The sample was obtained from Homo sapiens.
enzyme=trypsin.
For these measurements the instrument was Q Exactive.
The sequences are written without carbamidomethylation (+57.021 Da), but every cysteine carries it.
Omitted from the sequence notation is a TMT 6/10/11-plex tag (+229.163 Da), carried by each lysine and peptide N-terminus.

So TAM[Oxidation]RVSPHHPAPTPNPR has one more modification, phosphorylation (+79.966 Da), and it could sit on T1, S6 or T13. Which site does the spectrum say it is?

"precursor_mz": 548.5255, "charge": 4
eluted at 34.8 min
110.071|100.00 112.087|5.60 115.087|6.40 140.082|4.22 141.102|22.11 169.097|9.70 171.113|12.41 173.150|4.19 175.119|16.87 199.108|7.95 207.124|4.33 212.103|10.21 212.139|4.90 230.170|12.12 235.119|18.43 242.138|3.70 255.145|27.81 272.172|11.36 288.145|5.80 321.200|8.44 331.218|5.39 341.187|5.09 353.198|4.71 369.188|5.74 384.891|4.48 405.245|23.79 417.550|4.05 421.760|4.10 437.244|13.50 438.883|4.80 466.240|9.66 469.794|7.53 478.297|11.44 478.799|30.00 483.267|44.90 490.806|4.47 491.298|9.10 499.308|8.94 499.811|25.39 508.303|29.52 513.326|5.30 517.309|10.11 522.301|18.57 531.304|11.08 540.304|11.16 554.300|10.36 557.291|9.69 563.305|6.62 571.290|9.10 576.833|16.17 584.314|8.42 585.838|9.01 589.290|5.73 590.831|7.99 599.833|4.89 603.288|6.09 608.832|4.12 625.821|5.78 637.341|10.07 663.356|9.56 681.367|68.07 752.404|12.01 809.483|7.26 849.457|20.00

Result: site S6, TAM[Oxidation]RVS[Phospho]PHHPAPTPNPR. The evidence from b1 at 331.218 and b4^2 at 353.198 fits S6 and not T1. The site that agrees with y6 at 681.367, y7 at 752.404 and y8 at 849.457 is S6 and not T13.

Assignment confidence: high, 98%
Fragment assignments:
m/z 110.071: H immonium
m/z 112.087: R-NH3 immonium
m/z 141.102: int PA-CO
m/z 169.097: int PA
m/z 171.113: int PT-CO
m/z 175.119: y1
m/z 199.108: int PT
m/z 207.124: int PH-CO
m/z 212.103: int PN
m/z 230.170: intact tag
m/z 235.119: int PH
m/z 242.138: y4^2
m/z 255.145: y2-NH3
m/z 272.172: y2
m/z 331.218: b1
m/z 341.187: y6^2
m/z 353.198: b4^2
m/z 369.188: y3-NH3
m/z 437.244: b6-H3PO4^2
m/z 466.240: y4-NH3
m/z 483.267: y4
m/z 554.300: b8-H3PO4^2
m/z 584.314: y5
m/z 603.288: b8^2
m/z 663.356: y6-H2O
m/z 681.367: y6
m/z 752.404: y7
m/z 849.457: y8